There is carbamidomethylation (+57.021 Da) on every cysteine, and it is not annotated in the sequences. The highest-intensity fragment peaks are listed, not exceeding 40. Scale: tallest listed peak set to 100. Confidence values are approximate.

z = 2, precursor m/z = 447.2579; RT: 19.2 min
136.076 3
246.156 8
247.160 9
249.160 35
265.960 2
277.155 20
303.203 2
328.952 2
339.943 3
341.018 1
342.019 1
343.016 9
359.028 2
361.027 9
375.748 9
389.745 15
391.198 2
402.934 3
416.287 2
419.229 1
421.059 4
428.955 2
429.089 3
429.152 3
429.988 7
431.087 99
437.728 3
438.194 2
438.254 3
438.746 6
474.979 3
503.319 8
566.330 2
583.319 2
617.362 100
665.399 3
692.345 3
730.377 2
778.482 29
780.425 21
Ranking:
#1 IYNSLGVK, probability 0.65
#2 LYNSLGVK, probability 0.30
The sequence fits with Ile and with Leu.
Ion assignments (top candidate):
136.076 3 imm Y
246.156 8 unknown
247.160 9 unknown
249.160 35 a2
265.960 2 unknown
277.155 20 b2
303.203 2 y3
328.952 2 unknown
339.943 3 unknown
341.018 1 unknown
342.019 1 unknown
343.016 9 unknown
359.028 2 unknown
361.027 9 unknown
375.748 9 unknown
389.745 15 unknown
391.198 2 b3
402.934 3 unknown
416.287 2 y4
419.229 1 unknown
421.059 4 unknown
428.955 2 unknown
429.089 3 unknown
429.152 3 unknown
429.988 7 unknown
431.087 99 unknown
437.728 3 unknown
438.194 2 unknown
438.254 3 precursor-H2O^2
438.746 6 precursor-NH3^2
474.979 3 unknown
503.319 8 y5
566.330 2 unknown
583.319 2 unknown
617.362 100 y6
665.399 3 unknown
692.345 3 unknown
730.377 2 b7-NH3
778.482 29 unknown
780.425 21 y7

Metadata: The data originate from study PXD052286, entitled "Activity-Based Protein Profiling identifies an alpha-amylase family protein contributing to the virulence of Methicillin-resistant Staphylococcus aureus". Origin (species): Staphylococcus aureus. The protein sample was treated with trypsin for digestion. The mass spectrometer used was LTQ Orbitrap, with CID as the fragmentation method.